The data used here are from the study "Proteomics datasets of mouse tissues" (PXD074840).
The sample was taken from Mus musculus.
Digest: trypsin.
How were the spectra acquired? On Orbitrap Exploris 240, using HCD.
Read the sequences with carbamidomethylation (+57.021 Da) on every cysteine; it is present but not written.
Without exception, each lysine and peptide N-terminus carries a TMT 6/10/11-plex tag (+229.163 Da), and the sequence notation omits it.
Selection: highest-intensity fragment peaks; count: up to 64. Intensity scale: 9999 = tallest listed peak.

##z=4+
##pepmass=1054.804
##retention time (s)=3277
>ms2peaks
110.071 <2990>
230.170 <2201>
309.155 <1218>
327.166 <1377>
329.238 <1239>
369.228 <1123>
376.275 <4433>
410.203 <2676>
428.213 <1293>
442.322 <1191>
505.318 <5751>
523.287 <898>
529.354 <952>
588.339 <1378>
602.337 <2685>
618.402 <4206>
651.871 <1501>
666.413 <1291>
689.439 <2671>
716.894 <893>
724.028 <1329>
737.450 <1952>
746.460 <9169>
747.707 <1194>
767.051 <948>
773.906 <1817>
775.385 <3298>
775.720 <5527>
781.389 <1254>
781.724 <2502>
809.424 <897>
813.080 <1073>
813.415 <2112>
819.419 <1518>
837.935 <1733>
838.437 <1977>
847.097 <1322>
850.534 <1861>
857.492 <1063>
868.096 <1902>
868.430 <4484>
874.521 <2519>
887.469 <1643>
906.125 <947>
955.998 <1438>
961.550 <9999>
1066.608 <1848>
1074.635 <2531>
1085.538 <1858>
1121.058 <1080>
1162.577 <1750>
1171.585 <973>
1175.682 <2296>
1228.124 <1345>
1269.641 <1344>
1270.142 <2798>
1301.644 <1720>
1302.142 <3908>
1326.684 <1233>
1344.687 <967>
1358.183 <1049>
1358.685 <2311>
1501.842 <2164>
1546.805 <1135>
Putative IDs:
1. VISHAISEHVEDAGVHSGDATLM(ox)LPTQTISQGAIEK (confident)
Matched intensity: 81%
Backbone bonds with an ion: 29 of 35
Taxon: Mus musculus
Order taken from the database: S7-E8, E11-D12, S17-D19, P25-Q27
Interpreted peaks:
  110.071 immonium H
  230.170 whole tag
  309.155 int(PTQ-H2O)
  327.166 int(PTQ)
  329.238 b1
  369.228 b5++
  376.275 y1
  428.213 int(PTQT)
  442.322 b2
  505.318 y2
  529.354 b3
  588.339 y9++
  602.337 b9++
  618.402 y3
  651.871 b10++
  666.413 b4
  689.439 y4
  724.028 b19+++
  737.450 b5
  746.460 y5
  747.707 b20+++
  773.906 b12++
  781.389 b21+++
  781.724 b21+++ iso1
  809.424 b13++
  837.935 b14++
  838.437 b14++ iso1
  850.534 b6
  857.492 y6-NH3
  868.096 b23+++
  868.430 b23+++ iso1
  874.521 y6
  887.469 b15++
  955.998 b16++
  961.550 y7
  1066.608 b8
  1074.635 y8
  1085.538 b19++
  1121.058 b20++
  1162.577 b21-H2O++
  1171.585 b21++
  1175.682 y9
  1228.124 b22++
  1301.644 b23++
  1302.142 b23++ iso1
  1326.684 y24-H2O++
  1358.183 b24++
  1358.685 b24++ iso1
  1501.842 y12
  1546.805 b12